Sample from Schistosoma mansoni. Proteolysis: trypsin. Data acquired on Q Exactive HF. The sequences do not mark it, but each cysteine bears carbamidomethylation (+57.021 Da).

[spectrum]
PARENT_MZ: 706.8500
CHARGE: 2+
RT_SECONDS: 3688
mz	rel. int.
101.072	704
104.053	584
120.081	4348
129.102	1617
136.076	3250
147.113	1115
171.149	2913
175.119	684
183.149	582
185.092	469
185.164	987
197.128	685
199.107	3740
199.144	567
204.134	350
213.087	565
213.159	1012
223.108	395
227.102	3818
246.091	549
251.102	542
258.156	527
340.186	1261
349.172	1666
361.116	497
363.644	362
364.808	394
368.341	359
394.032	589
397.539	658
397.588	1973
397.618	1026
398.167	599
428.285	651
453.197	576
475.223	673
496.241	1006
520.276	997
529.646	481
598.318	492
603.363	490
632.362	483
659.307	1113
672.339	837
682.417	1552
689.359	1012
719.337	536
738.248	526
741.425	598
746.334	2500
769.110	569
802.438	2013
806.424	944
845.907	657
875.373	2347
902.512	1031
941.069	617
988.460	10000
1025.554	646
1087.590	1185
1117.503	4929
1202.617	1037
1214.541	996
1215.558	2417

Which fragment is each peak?
147.113 -> y1, 349.172 -> y3, 496.241 -> y4, 659.307 -> y5, 746.334 -> y6, 875.373 -> y7, 988.460 -> y8, 1117.503 -> y9, 199.144 -> b2, 129.102 -> y1-H2O, 171.149 -> a2, 197.128 -> internal VP, 199.107 -> internal PE-CO, 223.108 -> internal SY-CO, 227.102 -> internal PE, 251.102 -> internal SY, 340.186 -> internal PEL, 120.081 -> imm. F, 136.076 -> imm. Y

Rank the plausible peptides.
VVPELESYFSDK (confident)